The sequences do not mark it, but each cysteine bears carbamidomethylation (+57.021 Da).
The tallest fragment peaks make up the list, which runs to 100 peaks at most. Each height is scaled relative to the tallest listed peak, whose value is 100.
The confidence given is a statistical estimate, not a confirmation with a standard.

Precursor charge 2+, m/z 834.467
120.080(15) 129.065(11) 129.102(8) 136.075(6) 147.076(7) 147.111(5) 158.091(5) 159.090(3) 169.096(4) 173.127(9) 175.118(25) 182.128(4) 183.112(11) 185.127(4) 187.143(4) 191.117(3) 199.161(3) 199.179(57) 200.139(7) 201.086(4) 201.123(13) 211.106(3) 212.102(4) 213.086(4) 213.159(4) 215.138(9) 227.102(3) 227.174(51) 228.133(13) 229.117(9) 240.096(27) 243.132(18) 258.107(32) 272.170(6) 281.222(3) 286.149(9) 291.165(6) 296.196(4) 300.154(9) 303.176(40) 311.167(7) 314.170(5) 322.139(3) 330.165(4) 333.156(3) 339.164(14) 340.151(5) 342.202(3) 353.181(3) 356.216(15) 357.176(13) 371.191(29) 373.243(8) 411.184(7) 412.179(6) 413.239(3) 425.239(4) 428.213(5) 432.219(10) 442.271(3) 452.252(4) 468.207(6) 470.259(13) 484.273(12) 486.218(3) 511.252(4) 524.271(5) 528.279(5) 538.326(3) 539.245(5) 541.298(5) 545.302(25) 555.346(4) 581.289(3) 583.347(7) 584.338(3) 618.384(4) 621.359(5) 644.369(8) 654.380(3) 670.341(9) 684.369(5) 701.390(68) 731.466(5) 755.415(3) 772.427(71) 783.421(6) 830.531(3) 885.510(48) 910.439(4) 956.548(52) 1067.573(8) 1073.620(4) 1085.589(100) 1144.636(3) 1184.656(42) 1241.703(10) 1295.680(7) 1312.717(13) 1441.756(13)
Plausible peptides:
1) ILEQVEALAGVLEQR (99%)
Bond coverage: 13 of 14 | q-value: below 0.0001 | Taxon: Nitrospira moscoviensis
Assigned peaks:
mz,ion
129.065,internal-AG
158.091,y1-17
175.118,y1
185.127,internal-AL
199.179,a2
200.139,internal-QV-28
201.086,internal-EA
201.123,internal-VE-28
211.106,internal-VE-18
213.159,internal-VL
215.138,internal-LE-28
227.174,b2
228.133,internal-QV
229.117,internal-VE
240.096,internal-EQ-18
243.132,internal-LE
258.107,internal-EQ
286.149,y2-17
300.154,internal-VEA
303.176,y2
314.170,internal-EAL
339.164,internal-EQV-18
342.202,internal-VLE
353.181,internal-LEQ-18
356.216,b3
357.176,internal-EQV
371.191,internal-LEQ
413.239,internal-VEAL
428.213,internal-QVEA
432.219,y3
470.259,y9-17^2+
484.273,b4
486.218,internal-EQVE
528.279,y4-17
545.302,y4
555.346,a5
583.347,b5
644.369,y5
684.369,y6-17
701.390,y6
772.427,y7
783.421,b7
885.510,y8
956.548,y9
1067.573,y10-18
1085.589,y10
1184.656,y11
1295.680,y12-17
1312.717,y12
1441.756,y13

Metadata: The sample is from Nitrospira moscoviensis. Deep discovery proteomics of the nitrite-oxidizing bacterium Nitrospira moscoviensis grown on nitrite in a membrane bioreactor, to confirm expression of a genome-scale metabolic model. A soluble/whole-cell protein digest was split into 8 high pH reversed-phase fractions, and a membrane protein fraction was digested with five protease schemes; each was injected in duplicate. The sample: run type: fraction series; strain: M-1; genome: NZ_CP011801.1; material: cells; medium: NOB mineral salts medium with nitrite; setting: membrane bioreactor, steady state; extract: soluble protein fraction, high pH reversed-phase fractionated; fraction: high pH fraction 8. Protein cleavage by trypsin. The mass spectrometer was Q Exactive.